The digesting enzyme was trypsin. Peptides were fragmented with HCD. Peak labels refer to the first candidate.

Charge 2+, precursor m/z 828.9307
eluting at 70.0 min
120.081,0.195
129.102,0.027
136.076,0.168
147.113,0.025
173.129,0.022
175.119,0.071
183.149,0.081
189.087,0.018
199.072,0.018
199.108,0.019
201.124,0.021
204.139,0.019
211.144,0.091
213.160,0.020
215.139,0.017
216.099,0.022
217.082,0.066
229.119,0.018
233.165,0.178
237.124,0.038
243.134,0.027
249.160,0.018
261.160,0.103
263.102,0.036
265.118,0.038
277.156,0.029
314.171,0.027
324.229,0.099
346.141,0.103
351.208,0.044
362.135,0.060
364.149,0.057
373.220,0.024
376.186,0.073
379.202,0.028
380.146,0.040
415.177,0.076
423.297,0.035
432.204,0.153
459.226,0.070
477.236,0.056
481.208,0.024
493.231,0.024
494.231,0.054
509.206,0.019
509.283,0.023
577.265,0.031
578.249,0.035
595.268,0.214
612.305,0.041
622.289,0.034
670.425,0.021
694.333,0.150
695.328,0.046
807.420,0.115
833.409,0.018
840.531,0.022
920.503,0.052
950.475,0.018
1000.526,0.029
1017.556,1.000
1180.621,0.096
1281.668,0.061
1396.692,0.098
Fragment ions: 175.119 = y1 +R | 432.204 = y3 +PC[Carbamidomethyl] | 595.268 = y4 +Y | 694.333 = y5 +V | 807.420 = y6 +L | 920.503 = y7 +L | 1017.556 = y8 +P | 509.283 = y8++ | 1180.621 = y9 +Y | 1281.668 = y10 +T | 1396.692 = y11 +D | 261.160 = b2 +LF | 376.186 = b3 +D | 477.236 = b4 +T | 415.177 = y3-NH3 | 1000.526 = y8-NH3 | 459.226 = b4-H2O | 622.289 = b5-H2O | 233.165 = a2 | 183.149 = internal-PL-CO | 189.087 = internal-DT-CO | 199.072 = internal-DT-H2O | 211.144 = internal-PL | 213.160 = internal-LV | 217.082 = internal-DT | 237.124 = internal-TY-CO | 263.102 = internal-FD | 265.118 = internal-TY | 324.229 = internal-PLL | 346.141 = internal-FDT-H2O | 362.135 = internal-DTY-H2O | 364.149 = internal-FDT | 380.146 = internal-DTY | 423.297 = internal-PLLV | 120.081 = imm F | 136.076 = imm Y
Candidate: LFDTYPLLVYPC[Carbamidomethyl]R
Assignment confidence: 99%
Calculated mass: 1655.8382 Da; Mass error: +5.2 ppm; Bond coverage: 10 of 12; Precursor neutral mass: 1655.847 Da